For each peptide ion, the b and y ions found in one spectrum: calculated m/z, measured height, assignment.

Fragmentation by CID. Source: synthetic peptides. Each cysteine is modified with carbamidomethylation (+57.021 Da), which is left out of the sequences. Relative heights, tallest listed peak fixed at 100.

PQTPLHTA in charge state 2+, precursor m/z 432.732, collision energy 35
191.103   4 [y2]
226.119   17 [b2]
327.166   10 [b3]
328.162   5 [y3]
337.685   13 [b6^2]
388.208   51 [b7^2]
424.219   100 [b4]
537.303   4 [b5]
538.298   11 [y5]
639.346   23 [y6]
674.362   5 [b6]
767.405   1 [y7]
775.410   2 [b7]

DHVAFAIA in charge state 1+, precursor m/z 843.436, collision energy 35
253.093   2 [b2]
352.162   6 [b3]
423.199   7 [b4]
570.267   16 [b5]
641.304   56 [b6]
728.409   2 [y7]
754.388   100 [b7]

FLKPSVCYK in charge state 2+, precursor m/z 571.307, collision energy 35
261.160   3 [b2]
310.176   1 [y2]
389.255   2 [b3]
441.231   35 [y7^2]
470.207   2 [y3]
497.773   3 [y8^2]
656.307   3 [y5]
672.408   1 [b6]
753.360   100 [y6]
832.439   2 [b7]
881.455   14 [y7]
995.502   2 [b8]

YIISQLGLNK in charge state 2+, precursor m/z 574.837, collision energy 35
261.156   5 [y2]
277.155   35 [b2]
374.240   5 [y3]
390.239   10 [b3]
431.261   17 [y4]
436.764   8 [y8^2]
477.271   4 [b4]
493.306   2 [y9^2]
544.345   15 [y5]
605.329   6 [b5]
672.404   9 [y6]
718.413   13 [b6]
759.436   53 [y7]
775.435   4 [b7]
872.520   100 [y8]
888.519   7 [b8]
985.604   4 [y9]
1002.562   5 [b9]

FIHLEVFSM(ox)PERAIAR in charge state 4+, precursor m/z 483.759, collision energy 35
175.119   2 [y1]
199.613   2 [b3^2]
246.156   1 [y2]
256.155   1 [b4^2]
261.160   3 [b2]
271.496   3 [y7^3]
293.693   17 [y5^2]
320.676   14 [b5^2]
349.519   17 [y9^3]
358.214   2 [y6^2]
359.240   3 [y3]
370.211   20 [b6^2]
398.541   82 [y10^3]
406.741   89 [y7^2]
430.277   30 [y4]
431.564   13 [y11^3]
443.745   24 [b7^2]
474.578   16 [y12^3]
501.587   3 [b12^3]
511.303   3 [b4]
512.273   3 [y13^3]
523.774   98 [y9^2]
557.959   21 [y14^3]
560.778   5 [b9^2]
562.961   4 [b14^3]
586.378   2 [y5]
595.654   11 [y15^3]
597.308   100 [y10^2]
609.305   3 [b10^2]
640.345   25 [b5]
646.843   25 [y11^2]
711.364   3 [y12^2]
739.414   40 [b6]
787.395   5 [b13^2]
886.482   6 [b7]
973.514   1 [b8]

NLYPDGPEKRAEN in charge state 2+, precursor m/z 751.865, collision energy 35
228.134   5 [b2]
333.140   1 [y3]
373.693   9 [y6^2]
391.198   57 [b3]
422.220   1 [y7^2]
450.730   27 [y8^2]
488.250   3 [b4]
489.242   6 [y4]
507.748   3 [b9^2]
508.244   7 [y9^2]
556.770   68 [y10^2]
585.799   7 [b10^2]
603.277   10 [b5]
617.337   16 [y5]
621.317   11 [b11^2]
638.302   72 [y11^2]
660.299   3 [b6]
685.839   60 [b12^2]
694.844   30 [y12^2]
843.432   7 [y7]
886.394   3 [b8]
900.453   88 [y8]
1014.489   4 [b9]
1015.480   6 [y9]
1112.533   100 [y10]
1170.590   1 [b10]
1241.627   4 [b11]
1275.596   7 [y11]